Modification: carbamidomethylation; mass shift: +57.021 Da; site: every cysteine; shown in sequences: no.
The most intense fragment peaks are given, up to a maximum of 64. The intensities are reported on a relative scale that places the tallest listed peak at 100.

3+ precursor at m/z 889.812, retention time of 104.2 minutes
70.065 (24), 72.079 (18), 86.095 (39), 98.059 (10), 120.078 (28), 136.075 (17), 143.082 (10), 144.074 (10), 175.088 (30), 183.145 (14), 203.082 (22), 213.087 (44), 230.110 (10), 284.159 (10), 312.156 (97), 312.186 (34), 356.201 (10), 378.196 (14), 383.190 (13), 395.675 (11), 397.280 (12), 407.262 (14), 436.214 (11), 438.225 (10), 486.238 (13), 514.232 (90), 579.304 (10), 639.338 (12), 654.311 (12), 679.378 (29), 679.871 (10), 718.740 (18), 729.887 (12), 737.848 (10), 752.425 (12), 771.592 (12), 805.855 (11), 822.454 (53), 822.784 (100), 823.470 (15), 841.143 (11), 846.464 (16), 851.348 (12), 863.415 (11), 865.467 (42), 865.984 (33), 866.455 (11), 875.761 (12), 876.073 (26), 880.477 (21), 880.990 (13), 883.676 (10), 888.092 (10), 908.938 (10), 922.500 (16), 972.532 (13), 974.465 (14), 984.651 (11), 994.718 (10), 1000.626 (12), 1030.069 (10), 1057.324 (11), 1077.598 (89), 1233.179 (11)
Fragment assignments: y13²⁺ (752.425); y15²⁺ +PE (865.467); y17²⁺ +TI (972.532); y19²⁺ +PL (1077.598); y22²⁺ +PDV (1233.179); y22³⁺ (822.454); b2 +MA (203.082); b5 +PDV (514.232); a2 (175.088); a5 (486.238); int PDV (312.156); int APDV (383.190); immonium P (70.065); immonium V (72.079); immonium L/I (86.095); y22³⁺+i (822.784)
Interpretation: MAPDVPLTIPEINPGHLDLIEVQR
Match confidence: weak
Could also be: nothing close

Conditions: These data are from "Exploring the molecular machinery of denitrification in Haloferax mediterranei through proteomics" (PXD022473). The sample was sourced from Haloferax mediterranei ATCC 33500. Recorded for this sample: strain: R-4 (ATCC 33500); material: membrane fraction (detergent micelles); genotype: wild type; treatment: anaerobic with 50 mM nitrate (denitrifying); time: 6 days anaerobic incubation; medium: 20% salt water with 0.5% yeast extract; extract: Triton X-100 solubilised membrane proteins; method: reversed-phase peptide LC, positive ESI QTOF, Auto MS/MS. Cleavage enzyme: trypsin. Fragment ions were generated by CID.